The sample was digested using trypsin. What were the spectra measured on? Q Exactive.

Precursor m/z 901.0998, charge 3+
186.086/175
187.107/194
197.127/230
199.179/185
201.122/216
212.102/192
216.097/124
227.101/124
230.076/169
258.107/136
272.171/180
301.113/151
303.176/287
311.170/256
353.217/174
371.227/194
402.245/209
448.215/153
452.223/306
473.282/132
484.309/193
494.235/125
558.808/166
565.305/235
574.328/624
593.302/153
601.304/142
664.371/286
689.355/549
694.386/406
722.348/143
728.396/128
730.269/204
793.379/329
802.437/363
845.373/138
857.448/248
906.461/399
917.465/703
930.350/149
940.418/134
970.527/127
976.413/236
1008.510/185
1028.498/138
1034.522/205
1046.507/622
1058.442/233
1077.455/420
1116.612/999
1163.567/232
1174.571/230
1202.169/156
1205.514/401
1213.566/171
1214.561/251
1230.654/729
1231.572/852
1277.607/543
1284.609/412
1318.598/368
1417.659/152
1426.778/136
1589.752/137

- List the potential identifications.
  * LLKPEC(+57.02)DLDEAWGQEDLDTAVQR, 99%

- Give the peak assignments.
  y2+ 303.176
y3+ 402.245
y4+ 473.282
y5+ 574.328
y6+ 689.355
y7+ 802.437
y8+ 917.465
y9+ 1046.507
y10+ 1174.571
y12+ 1417.659
b10+ 1213.566
b11+ 1284.609
y9-H2O+ 1028.498
y11-NH3+ 1214.561
a2+ 199.179
int. PEC(+57.02)DLD 730.269
Apparently also in the isolation window: NLEHVEALQENPVNPNQIVIGYGR/3 at m/z 901.80, with y4+ 452.223, b4+ 494.235, y5+ 565.305, b5+ 593.302, y6+ 664.371, b6+ 722.348, b7+ 793.379, b8+ 906.461, b9+ 1034.522, y10+ 1116.612, b10+ 1163.567, y11+ 1230.654, b11+ 1277.607, y13+ 1426.778